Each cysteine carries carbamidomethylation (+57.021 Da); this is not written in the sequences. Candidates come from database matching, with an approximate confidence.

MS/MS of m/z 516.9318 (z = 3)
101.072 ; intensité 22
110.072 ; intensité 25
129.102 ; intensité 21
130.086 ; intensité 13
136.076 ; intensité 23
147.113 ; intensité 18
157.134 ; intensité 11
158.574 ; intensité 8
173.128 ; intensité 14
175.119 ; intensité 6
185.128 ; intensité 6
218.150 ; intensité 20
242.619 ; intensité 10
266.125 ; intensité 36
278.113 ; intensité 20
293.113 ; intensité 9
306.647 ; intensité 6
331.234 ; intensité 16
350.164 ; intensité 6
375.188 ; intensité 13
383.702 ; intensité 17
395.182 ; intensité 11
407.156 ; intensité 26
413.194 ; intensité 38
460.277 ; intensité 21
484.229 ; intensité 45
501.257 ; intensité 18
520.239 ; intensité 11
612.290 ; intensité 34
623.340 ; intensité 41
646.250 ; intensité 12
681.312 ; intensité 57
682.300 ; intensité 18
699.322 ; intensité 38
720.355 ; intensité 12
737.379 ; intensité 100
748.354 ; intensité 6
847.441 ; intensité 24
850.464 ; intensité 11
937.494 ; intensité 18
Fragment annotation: 147.113: y1, 218.150: y2, 331.234: y3, 460.277: y4, 623.340: y5, 737.379: y6, 850.464: y7, 937.494: y8, 266.125: b2, 413.194: b3, 484.229: b4, 242.619: b4++, 612.290: b5, 306.647: b5++, 699.322: b6, 350.164: b6++, 129.102: y1-H2O, 130.086: y1-NH3, 720.355: y6-NH3, 395.182: b3-H2O, 681.312: b6-H2O, 682.300: b6-NH3, 157.134: internal IA-CO, 185.128: internal IA, 278.113: internal NY, 293.113: internal YE, 407.156: internal NYE, 520.239: internal LNYE, 101.072: imm(Q), 110.072: imm(H), 136.076: imm(Y)
Peptide matches: {"HQFAQSLNYEIAK": "99%"}
Monoisotopic mass: 1547.7732 Da
Error: +0.2 ppm
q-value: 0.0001
Protein's organism: Escherichia coli
Order taken from the database: H1-Q2

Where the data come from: In terms of species, the sample is from Escherichia coli. Experimental condition: strain: chi1488 (minicell-producing); material: minicells (cell poles); extract: anti-GFP pull-down of MS2-GFP-bound RNA, on-bead tryptic digest. The digest was prepared with trypsin. Data were collected on Q Exactive Plus. Charge deconvolution was applied to those fragments whose charge was readable.